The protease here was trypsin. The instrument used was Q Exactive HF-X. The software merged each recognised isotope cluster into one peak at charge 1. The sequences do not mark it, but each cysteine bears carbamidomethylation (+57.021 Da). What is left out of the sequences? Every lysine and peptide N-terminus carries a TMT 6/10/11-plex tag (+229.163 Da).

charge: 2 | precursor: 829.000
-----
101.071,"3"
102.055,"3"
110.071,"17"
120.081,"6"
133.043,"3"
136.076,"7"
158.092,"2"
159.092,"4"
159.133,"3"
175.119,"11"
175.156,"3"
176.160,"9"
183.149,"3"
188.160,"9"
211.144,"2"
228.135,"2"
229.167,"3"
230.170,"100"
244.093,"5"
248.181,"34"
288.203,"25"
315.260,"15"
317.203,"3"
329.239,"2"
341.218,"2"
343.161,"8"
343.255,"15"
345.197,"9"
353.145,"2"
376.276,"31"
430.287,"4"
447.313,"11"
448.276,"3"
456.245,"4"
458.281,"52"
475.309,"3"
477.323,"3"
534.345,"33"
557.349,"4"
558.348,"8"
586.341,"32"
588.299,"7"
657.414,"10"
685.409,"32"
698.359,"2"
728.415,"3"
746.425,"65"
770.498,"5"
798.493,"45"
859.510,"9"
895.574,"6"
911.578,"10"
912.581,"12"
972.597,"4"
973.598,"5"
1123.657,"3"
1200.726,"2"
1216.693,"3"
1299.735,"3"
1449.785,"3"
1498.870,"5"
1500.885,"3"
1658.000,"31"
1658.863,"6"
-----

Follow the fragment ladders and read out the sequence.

The precursor m/z of 829.000 at charge 2+ translates to a neutral mass of 1655.985 Da.

Take water plus a proton (19.018) as the start and read the y series from the C-terminus:
y1 376.276: +357.258 = K(+229.16)
y2 447.313: +71.037 = A
y3 534.345: +87.032 = S
y5 746.425: +212.080 = perhaps D + P (order unknown)
y6 859.510: +113.085 = L/I
y7 972.597: +113.087 = L/I
Delta mass, final y ion to intact peptide (MH+): 684.40 = an unread stretch

Start at 1.007 (a proton) and follow the b series from the N-terminus:
b1 343.255: +342.248 = L/I with the terminal +229.16
b2 458.281: +115.026 = D
b3 586.341: +128.060 = Q
b4 685.409: +99.068 = V
b5 798.493: +113.084 = L/I
b6 911.578: +113.085 = L/I
b8 1123.657: +212.079 = perhaps D + P (order unknown)
From the final b ion to the full peptide (MH+, water subtracted): 515.33 = an unread stretch

These singly charged ions give only part of the sequence: LDQVLL<212.079>SAK. Any L could be I.

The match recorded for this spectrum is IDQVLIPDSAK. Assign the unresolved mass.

The gap of 212.079 is PD, calculated 212.080.
Whole peptide: calculated 1655.986 Da, measured 1655.985.

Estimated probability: 99%
Explained peaks: [(101.071, "imm Q"), (183.149, "internal IP-CO"), (211.144, "internal IP"), (228.135, "internal QV"), (230.170, "cleaved tag"), (244.093, "internal DQ"), (315.260, "a1"), (341.218, "internal QVL"), (343.161, "internal DQV"), (343.255, "b1"), (376.276, "y1"), (430.287, "a2"), (447.313, "y2"), (456.245, "internal DQVL"), (458.281, "b2"), (534.345, "y3"), (558.348, "a3"), (586.341, "b3"), (657.414, "a4"), (685.409, "b4"), (728.415, "y5-H2O"), (746.425, "y5"), (770.498, "a5"), (798.493, "b5"), (859.510, "y6"), (911.578, "b6"), (912.581, "b6+i"), (972.597, "y7"), (1123.657, "b8")]